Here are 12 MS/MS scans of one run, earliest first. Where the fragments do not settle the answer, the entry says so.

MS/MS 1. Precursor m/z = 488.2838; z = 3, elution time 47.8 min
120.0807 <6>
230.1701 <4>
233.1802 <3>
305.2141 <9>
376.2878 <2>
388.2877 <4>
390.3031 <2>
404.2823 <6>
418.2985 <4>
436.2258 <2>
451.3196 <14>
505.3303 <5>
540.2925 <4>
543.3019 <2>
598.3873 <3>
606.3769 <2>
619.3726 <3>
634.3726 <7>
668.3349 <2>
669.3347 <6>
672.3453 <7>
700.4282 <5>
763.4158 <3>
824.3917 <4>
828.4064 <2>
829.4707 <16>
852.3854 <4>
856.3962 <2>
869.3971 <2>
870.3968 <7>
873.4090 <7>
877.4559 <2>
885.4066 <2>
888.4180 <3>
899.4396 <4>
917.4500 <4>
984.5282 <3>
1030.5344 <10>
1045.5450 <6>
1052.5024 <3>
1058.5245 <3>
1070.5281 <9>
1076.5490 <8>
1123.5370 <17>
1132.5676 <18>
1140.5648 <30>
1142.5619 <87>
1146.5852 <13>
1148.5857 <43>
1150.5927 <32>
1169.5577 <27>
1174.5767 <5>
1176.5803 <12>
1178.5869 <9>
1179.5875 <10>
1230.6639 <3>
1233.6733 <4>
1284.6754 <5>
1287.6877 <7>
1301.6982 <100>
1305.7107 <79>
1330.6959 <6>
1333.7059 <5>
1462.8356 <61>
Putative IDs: none found
Observed mass: 1461.830 Da

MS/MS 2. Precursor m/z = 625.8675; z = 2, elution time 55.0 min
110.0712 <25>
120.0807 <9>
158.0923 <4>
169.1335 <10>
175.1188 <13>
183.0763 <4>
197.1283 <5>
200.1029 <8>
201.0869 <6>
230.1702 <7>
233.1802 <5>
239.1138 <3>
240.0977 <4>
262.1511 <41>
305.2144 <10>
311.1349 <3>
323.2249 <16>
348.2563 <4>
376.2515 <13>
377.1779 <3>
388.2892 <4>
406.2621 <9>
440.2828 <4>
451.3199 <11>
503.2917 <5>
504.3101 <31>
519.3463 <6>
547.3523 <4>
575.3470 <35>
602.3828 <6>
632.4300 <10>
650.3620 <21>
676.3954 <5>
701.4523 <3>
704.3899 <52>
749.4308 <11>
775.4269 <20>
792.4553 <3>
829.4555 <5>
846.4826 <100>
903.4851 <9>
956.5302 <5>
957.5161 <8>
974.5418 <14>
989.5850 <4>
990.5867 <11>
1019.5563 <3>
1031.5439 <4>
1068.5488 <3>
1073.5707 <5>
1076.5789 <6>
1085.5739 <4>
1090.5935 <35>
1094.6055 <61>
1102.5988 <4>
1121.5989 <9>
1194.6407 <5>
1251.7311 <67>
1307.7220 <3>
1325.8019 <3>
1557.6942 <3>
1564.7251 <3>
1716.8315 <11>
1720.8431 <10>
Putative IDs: {"[TMTpro]-TLILEDSR": 0.70}
Observed mass: 1249.720 Da
Ion assignments:
y1-NH3 158.0923
y1 175.1188
y2 262.1511
whole tag 305.2144
y3 377.1779
b1 406.2621
b2 519.3463
b3 632.4300
b6 989.5850

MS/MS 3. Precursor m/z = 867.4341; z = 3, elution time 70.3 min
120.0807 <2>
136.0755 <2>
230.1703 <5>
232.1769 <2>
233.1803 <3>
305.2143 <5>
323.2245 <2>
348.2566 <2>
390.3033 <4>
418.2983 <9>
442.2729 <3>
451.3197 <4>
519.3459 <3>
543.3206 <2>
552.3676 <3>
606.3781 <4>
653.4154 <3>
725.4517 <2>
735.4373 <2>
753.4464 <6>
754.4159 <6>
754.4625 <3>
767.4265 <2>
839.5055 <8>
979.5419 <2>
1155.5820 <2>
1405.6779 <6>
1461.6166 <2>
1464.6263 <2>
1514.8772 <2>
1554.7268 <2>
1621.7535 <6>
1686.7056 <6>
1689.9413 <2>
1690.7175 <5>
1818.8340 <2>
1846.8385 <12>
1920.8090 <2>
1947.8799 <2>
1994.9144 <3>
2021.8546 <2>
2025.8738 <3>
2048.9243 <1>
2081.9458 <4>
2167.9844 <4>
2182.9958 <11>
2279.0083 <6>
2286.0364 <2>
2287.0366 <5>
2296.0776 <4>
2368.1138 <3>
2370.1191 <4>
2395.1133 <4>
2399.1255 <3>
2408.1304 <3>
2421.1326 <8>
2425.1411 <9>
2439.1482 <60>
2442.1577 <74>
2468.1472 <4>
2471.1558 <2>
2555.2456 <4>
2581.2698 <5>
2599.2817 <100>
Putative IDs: {"[TMTpro]-ITSFPESESYSYETTTK[TMTpro] with a sodium ion in place of a proton (+21.982 Da) (unlocalised)": 0.90}
Observed mass: 2599.280 Da
Ion assignments:
imm. F 120.0807
imm. Y 136.0755
whole tag 305.2143
a1 390.3033
b1 418.2983
y1 451.3197
b2 519.3459
y2 552.3676
b3 606.3781
y3 653.4154
a4 725.4517
b4-H2O 735.4373
b4 753.4464
y4 754.4625
b6 979.5419
y7 1155.5820
y9 1405.6779
y11 1621.7535
a13 1818.8340
b13 1846.8385
b14 1947.8799
y14 1994.9144
b15 2048.9243
y15 2081.9458
y16 2182.9958

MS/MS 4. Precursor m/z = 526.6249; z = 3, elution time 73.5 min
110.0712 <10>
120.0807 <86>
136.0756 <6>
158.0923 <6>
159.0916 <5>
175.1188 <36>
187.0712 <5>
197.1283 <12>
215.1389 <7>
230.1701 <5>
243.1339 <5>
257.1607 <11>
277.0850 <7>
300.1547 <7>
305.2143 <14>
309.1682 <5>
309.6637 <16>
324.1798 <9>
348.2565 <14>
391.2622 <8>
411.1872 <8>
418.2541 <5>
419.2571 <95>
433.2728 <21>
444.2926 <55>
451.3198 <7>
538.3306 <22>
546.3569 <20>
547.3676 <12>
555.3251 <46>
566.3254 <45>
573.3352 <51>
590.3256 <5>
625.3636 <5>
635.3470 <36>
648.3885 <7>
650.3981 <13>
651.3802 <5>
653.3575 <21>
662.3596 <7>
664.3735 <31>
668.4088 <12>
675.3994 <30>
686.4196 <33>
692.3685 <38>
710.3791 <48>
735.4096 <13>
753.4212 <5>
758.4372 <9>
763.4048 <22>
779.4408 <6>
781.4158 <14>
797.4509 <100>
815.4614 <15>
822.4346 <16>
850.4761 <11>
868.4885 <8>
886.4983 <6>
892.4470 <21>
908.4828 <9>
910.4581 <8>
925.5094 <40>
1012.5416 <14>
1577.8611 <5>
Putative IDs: {"[TMTpro]-NFSGAE[Dehydrated]LEGLVR": 0.80, "[TMTpro]-NFSGAELE[Dehydrated]GLVR": 0.05}
Same sequence; the site is what is uncertain.
Observed mass: 1576.853 Da
Ion assignments (top candidate):
imm. F 120.0807
y1-NH3 158.0923
y1 175.1188
internal EG 187.0712
internal LE-CO 215.1389
internal LE 243.1339
y2-NH3 257.1607
internal LEG 300.1547
whole tag 305.2143
a1 391.2622
internal E[Dehydrated]LEG 411.1872
b1 419.2571
y4 444.2926
a2 538.3306
y5-H2O 555.3251
b2 566.3254
y5 573.3352
a3 625.3636
b3-H2O 635.3470
b3 653.3575
y6-H2O 668.4088
y6 686.4196
b4-H2O 692.3685
b4 710.3791
a5 753.4212
b5-H2O 763.4048
y7-H2O 779.4408
b5 781.4158
y7 797.4509
y8-H2O 850.4761
y8 868.4885
b6 892.4470
y9-NH3 908.4828
y9 925.5094
y10 1012.5416
parent 1577.8611

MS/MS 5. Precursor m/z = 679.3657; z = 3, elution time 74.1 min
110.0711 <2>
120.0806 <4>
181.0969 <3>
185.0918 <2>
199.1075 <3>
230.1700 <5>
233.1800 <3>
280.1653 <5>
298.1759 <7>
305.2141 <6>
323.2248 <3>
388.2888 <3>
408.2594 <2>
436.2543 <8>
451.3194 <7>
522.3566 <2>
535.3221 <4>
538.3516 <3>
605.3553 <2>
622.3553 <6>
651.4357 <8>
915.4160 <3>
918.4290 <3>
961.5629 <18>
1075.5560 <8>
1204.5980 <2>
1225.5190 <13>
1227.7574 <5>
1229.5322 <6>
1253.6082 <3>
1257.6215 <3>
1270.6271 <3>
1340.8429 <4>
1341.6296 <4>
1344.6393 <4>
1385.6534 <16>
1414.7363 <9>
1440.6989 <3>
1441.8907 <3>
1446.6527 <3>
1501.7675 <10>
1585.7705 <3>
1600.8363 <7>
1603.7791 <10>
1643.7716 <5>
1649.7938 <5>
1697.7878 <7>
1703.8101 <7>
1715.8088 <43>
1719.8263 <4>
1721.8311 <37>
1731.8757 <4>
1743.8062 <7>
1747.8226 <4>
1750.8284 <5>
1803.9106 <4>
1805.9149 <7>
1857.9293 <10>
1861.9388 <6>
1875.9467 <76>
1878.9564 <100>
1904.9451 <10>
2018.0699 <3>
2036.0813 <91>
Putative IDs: {"[TMTpro]-MVSPIESAEDLSK[TMTpro] and a sodium ion in place of a proton (+21.982 Da), position not fixed by the fragments": 0.40}
Observed mass: 2035.075 Da
Ion assignments:
whole tag 305.2141
a1 408.2594
b1 436.2543
y1 451.3194
b2 535.3221
y2 538.3516
b3 622.3553
y3 651.4357
y7 1075.5560
y8 1204.5980
b9 1270.6271
b10 1385.6534
y10 1414.7363
y11 1501.7675
b12 1585.7705
y12 1600.8363
parent 2036.0813

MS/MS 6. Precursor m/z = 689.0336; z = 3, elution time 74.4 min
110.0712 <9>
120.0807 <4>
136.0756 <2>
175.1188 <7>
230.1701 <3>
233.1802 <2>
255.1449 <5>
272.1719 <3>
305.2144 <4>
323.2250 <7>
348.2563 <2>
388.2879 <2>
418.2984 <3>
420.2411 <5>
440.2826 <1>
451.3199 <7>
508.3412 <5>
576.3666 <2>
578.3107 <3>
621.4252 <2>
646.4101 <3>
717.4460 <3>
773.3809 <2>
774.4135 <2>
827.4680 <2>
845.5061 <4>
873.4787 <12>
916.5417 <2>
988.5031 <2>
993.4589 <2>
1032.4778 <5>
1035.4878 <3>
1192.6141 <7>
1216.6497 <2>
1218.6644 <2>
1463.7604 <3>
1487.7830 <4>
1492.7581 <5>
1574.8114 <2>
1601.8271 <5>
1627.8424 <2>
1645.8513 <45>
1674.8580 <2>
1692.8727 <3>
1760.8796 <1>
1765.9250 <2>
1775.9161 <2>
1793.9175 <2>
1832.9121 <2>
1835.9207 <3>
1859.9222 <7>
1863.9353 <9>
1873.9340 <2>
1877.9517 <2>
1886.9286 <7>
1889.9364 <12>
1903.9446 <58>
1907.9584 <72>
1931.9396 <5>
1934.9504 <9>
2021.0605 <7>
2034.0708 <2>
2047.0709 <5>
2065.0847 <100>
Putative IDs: {"[TMTpro]-DASPGPLIDVSNISTPR and a sodium ion in place of a proton (+21.982 Da), position not fixed by the fragments": 0.90}
Observed mass: 2064.079 Da
Ion assignments:
y1 175.1188
y2-NH3 255.1449
y2 272.1719
whole tag 305.2144
b1 420.2411
b3 578.3107
y7 774.4135
y8 873.4787
y9-NH3 993.4589
b9 1192.6141
y14 1487.7830
b12 1492.7581
y15 1574.8114
y16-H2O 1627.8424
y16 1645.8513
b14-H2O 1674.8580
b14 1692.8727
a15 1765.9250
b15-H2O 1775.9161
b15 1793.9175
b16-NH3 1873.9340
parent 2065.0847

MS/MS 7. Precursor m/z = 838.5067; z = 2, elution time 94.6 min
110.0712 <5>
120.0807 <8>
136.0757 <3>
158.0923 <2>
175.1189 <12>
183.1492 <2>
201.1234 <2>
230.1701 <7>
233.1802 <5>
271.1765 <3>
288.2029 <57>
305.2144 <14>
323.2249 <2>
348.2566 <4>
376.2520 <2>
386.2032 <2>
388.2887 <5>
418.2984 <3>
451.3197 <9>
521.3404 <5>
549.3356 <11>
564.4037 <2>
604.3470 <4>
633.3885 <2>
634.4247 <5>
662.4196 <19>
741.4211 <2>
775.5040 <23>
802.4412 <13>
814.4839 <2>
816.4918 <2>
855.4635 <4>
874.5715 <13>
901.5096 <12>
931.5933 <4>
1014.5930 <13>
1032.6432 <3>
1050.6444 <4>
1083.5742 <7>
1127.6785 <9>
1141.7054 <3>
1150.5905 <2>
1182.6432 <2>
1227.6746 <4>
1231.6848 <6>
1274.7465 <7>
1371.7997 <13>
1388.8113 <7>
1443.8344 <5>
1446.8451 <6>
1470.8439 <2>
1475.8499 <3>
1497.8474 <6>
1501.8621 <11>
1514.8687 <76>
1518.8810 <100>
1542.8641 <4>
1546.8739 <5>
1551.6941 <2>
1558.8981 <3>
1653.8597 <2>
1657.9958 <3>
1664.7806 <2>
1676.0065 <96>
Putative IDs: {"[TMTpro]-PFLLVGTQIDLR": 0.99}
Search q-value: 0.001
Observed mass: 1674.999 Da
Ion assignments:
imm. F 120.0807
y1-NH3 158.0923
y1 175.1189
y2-NH3 271.1765
y2 288.2029
whole tag 305.2144
y3-NH3 386.2032
a2 521.3404
b2 549.3356
a3 634.4247
b3 662.4196
b4 775.5040
y7 802.4412
b5 874.5715
y8 901.5096
b6 931.5933
y9 1014.5930
b7 1032.6432
y10 1127.6785
y11 1274.7465
b10 1388.8113
parent 1676.0065

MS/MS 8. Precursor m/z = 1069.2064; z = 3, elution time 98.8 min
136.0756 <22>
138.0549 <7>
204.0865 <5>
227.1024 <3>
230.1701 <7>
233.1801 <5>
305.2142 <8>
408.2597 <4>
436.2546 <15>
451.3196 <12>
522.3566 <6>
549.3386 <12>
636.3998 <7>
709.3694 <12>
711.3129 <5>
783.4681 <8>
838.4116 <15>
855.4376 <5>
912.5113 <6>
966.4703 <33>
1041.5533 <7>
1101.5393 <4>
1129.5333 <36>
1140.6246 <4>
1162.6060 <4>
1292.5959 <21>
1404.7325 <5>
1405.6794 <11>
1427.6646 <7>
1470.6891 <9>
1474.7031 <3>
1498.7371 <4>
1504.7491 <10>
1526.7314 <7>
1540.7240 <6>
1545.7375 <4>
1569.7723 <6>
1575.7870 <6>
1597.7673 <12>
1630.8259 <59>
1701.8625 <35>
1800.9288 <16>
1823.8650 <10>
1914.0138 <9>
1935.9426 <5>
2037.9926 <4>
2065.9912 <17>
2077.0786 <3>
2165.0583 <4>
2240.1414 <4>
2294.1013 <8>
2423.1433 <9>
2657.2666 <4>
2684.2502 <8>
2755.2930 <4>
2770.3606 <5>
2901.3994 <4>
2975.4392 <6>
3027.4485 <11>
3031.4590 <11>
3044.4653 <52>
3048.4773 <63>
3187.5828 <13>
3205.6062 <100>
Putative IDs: {"[TMTpro]-MLC[Carbamidomethyl]EQYYLVAPELEVEEFNAK[TMTpro] with a sodium ion in place of a proton (+21.982 Da); the site is not settled": 0.90}
Observed mass: 3204.597 Da
Ion assignments:
imm. Y 136.0756
whole tag 305.2142
a1 408.2597
b1 436.2546
y1 451.3196
y2 522.3566
b2 549.3386
y3 636.3998
b3 709.3694
y4 783.4681
b4 838.4116
y5 912.5113
b5 966.4703
y6 1041.5533
a6 1101.5393
b6 1129.5333
y7 1140.6246
b7 1292.5959
b8 1405.6794
b9 1504.7491
b10 1575.7870
y11 1630.8259
y12 1701.8625
y13 1800.9288
b12 1823.8650
y14 1914.0138
a14 2037.9926
b14 2065.9912
y15 2077.0786
b15 2165.0583
y16 2240.1414
b16 2294.1013
b17 2423.1433
y19 2657.2666
b19 2684.2502
b20 2755.2930
y20 2770.3606
parent 3205.6062

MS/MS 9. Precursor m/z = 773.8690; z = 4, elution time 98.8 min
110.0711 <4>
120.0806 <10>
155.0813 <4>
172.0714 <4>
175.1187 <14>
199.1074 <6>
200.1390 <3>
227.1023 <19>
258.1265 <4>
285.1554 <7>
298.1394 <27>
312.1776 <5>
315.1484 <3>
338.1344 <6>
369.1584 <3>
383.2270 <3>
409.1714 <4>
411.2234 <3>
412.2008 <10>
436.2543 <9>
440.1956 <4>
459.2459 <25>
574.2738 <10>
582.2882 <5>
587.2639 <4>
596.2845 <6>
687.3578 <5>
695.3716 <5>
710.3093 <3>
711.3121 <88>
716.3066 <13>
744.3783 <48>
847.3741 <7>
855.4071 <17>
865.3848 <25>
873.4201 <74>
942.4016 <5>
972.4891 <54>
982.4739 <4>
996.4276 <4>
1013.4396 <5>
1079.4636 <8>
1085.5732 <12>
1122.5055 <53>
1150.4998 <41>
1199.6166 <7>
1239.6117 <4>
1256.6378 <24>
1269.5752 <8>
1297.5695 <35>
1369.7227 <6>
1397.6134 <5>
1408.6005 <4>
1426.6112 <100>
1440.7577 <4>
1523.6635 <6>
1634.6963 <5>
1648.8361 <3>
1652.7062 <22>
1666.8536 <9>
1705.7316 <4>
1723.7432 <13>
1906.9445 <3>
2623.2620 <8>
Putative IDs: {"[TMTpro]-MC[Carbamidomethyl]DPGMT[Dehydrated]AFEPEALGNLVEGLDFHR": 0.80, "[TMTpro]-MC[Carbamidomethyl]DPGMTAFE[Dehydrated]PEALGNLVEGLDFHR": 0.05}
Same sequence; the site is what is uncertain.
Observed mass: 3091.447 Da
Ion assignments (top candidate):
imm. H 110.0711
imm. F 120.0806
internal PG 155.0813
internal GN 172.0714
y1 175.1187
internal EP-CO 199.1074
internal EP 227.1023
internal LGN 285.1554
internal PEA 298.1394
y2 312.1776
internal PGMT[Dehydrated] 369.1584
internal PEAL 411.2234
b1 436.2543
internal PGMT[Dehydrated]A 440.1956
y3 459.2459
y4 574.2738
internal PEALGN 582.2882
internal PGMT[Dehydrated]AF 587.2639
b2 596.2845
y5 687.3578
b3 711.3121
y6 744.3783
b5-H2O 847.3741
y7-H2O 855.4071
b5 865.3848
y7 873.4201
y8 972.4891
b6 996.4276
b7 1079.4636
y9 1085.5732
a8 1122.5055
b8 1150.4998
y10 1199.6166
y11-NH3 1239.6117
y11 1256.6378
a9 1269.5752
b9 1297.5695
y12 1369.7227
b10-H2O 1408.6005
b10 1426.6112
y13 1440.7577
b11 1523.6635
b12-H2O 1634.6963
y15-H2O 1648.8361
b12 1652.7062
y15 1666.8536
b13-H2O 1705.7316
b13 1723.7432

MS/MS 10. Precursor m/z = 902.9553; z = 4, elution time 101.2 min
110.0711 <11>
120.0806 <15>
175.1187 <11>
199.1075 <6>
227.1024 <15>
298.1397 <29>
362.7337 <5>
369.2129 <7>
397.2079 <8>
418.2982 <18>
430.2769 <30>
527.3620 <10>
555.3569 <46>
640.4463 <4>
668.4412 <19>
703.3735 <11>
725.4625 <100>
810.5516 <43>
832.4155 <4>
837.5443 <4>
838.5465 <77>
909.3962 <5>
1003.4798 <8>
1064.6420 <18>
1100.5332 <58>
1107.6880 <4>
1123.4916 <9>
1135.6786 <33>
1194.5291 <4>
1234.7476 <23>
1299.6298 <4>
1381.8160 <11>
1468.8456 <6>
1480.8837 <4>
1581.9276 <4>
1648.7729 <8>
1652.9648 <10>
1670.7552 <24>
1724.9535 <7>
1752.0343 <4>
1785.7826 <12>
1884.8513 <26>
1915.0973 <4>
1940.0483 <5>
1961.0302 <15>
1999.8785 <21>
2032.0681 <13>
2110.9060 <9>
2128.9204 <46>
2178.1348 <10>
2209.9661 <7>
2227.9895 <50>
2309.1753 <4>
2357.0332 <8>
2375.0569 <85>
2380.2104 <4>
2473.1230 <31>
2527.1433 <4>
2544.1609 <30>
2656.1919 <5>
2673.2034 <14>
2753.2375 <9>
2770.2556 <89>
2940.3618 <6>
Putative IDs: {"[TMTpro]-LHLGIPEAVFVEDVDAFMAQPGNESADAALR and a sodium ion in place of a proton (+21.982 Da), position not fixed by the fragments": 0.90}
Observed mass: 3607.792 Da
Ion assignments:
imm. H 110.0711
imm. F 120.0806
y1 175.1187
internal PE-CO 199.1075
internal PE 227.1024
internal PEA 298.1397
internal GIPE 397.2079
b1 418.2982
y4 430.2769
a2 527.3620
b2 555.3569
a3 640.4463
b3 668.4412
y7 703.3735
b4 725.4625
a5 810.5516
y8 832.4155
b5 838.5465
y10 1003.4798
b7 1064.6420
y11 1100.5332
a8 1107.6880
b8 1135.6786
b9 1234.7476
y13 1299.6298
b10 1381.8160
b11 1480.8837
y16 1648.7729
b13 1724.9535
y17 1785.7826
y18 1884.8513
b15 1961.0302
y19 1999.8785
b16 2032.0681
y20-H2O 2110.9060
y20 2128.9204
y21-H2O 2209.9661
y21 2227.9895
y22-H2O 2357.0332
y22 2375.0569
y24-H2O 2527.1433
y25-H2O 2656.1919
y26-H2O 2753.2375

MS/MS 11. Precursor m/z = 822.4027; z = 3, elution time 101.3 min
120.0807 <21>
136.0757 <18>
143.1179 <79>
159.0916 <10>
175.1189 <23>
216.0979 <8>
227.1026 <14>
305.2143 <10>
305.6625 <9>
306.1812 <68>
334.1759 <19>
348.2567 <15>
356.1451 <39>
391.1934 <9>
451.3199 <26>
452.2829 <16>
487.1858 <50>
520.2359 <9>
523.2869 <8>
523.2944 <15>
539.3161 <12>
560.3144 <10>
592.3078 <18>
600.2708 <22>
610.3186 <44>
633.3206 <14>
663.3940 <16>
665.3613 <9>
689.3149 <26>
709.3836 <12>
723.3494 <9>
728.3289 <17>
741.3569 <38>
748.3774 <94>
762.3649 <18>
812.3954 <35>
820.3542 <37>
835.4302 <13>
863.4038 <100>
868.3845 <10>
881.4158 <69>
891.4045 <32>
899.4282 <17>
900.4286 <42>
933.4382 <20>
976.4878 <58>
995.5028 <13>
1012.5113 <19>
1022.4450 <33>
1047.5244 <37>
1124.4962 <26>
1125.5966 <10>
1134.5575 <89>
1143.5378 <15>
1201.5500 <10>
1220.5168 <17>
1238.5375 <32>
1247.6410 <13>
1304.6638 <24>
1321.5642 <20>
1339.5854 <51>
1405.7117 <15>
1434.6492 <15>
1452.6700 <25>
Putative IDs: {"[TMTpro]-AM[Oxidation]SMASILTNTMEELEESR isolated at M+2": 0.80, "[TMTpro]-AM[Oxidation]SMASILTN[Deamidated]TMEELEESR isolated at M+1": 0.10}
Deamidation and a 13C precursor both add about 1 Da.
Observed mass: 2464.186 Da (M+2 peak)
Ion assignments (top candidate):
y1 175.1189
whole tag 305.2143
a1 348.2567
y3 391.1934
y4 520.2359
b2 523.2869
b3-H2O 592.3078
b3 610.3186
y5 633.3206
b4-H2O 723.3494
b4 741.3569
y6 762.3649
b5 812.3954
b6-CH4SO 835.4302
b6-H2O 881.4158
y7 891.4045
b6 899.4282
b6 isotope 900.4286
b7 1012.5113
y8 1022.4450
b8 1125.5966
y10-NH3 1220.5168
y11-NH3 1321.5642
y12-NH3 1434.6492

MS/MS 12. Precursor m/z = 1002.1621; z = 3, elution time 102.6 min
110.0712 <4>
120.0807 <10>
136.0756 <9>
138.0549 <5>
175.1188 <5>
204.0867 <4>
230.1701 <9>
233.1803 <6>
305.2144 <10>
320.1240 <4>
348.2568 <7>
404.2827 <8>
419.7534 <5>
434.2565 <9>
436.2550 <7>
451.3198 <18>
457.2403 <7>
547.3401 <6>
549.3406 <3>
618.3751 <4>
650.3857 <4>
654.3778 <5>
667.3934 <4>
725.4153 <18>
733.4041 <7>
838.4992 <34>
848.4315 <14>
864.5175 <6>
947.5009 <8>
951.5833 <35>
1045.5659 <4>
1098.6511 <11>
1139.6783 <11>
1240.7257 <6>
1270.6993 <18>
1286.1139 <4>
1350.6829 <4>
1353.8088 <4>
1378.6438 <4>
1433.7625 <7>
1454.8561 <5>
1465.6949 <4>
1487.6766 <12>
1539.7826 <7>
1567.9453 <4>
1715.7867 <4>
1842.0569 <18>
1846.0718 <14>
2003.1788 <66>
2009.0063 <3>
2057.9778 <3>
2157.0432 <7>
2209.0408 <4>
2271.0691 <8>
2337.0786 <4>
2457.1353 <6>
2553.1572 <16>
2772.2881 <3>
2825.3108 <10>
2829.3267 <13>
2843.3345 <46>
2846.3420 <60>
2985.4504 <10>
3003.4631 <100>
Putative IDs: {"[TMTpro]-ELADDVVGSVLDC[Carbamidomethyl]FSFQETDK[TMTpro] with a sodium ion in place of a proton (+21.982 Da); the site is not settled": 0.40}
Observed mass: 3003.464 Da
Ion assignments:
imm. F 120.0807
whole tag 305.2144
b1 434.2565
y1 451.3198
b2 547.3401
b3 618.3751
y3 667.3934
b4 733.4041
b5 848.4315
b6 947.5009
y20^2+ 1286.1139
y9 1465.6949
b12 1539.7826
y11 1715.7867
y15 2057.9778
y16 2157.0432
b17 2209.0408

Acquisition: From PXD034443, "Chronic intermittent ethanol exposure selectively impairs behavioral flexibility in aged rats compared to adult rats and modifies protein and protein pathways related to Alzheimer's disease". Sample: Rattus norvegicus. Sample conditions: material: hippocampus; time: aged (70 weeks old at start); tmt mix: ethanol gavage and water gavage rats; fraction: 23. The digestion used trypsin. The experiment used Q Exactive HF as its mass spectrometer.